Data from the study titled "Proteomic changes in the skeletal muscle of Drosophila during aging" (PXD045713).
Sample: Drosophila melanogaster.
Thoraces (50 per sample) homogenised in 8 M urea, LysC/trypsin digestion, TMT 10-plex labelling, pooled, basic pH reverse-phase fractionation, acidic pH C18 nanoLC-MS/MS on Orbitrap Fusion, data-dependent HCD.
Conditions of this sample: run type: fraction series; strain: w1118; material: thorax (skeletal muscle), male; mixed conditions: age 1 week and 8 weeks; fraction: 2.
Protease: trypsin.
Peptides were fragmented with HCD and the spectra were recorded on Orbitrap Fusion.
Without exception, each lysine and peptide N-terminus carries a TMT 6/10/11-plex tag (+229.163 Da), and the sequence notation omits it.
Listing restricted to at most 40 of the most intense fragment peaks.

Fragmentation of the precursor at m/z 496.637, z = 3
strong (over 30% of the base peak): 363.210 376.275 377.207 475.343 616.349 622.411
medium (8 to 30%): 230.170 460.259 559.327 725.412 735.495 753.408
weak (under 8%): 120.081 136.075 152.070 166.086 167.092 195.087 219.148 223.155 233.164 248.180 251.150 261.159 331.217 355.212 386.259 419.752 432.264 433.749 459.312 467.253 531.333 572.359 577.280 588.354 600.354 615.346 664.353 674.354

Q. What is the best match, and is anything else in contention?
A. TEVGHLFVK - 99%

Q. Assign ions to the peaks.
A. immonium F at 120.081, int(GH-CO) at 167.092, int(GH) at 195.087, int(HL-CO) at 223.155, cleaved tag at 230.170, int(LF-CO) at 233.164, int(HL) at 251.150, int(LF) at 261.159, b1 at 331.217, y1 at 376.275, b5++ at 377.207, a2 at 432.264, b6++ at 433.749, b2 at 460.259, y2 at 475.343, a3 at 531.333, b3 at 559.327, a4 at 588.354, b4 at 616.349, y3 at 622.411, a5 at 725.412, y4 at 735.495, b5 at 753.408

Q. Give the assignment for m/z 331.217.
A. It is b1 at m/z 331.217: the first residue (T), charge 1+.

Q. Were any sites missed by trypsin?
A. The peptide contains none.

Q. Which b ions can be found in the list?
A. b1, b2, b3, b4, b5 and b6.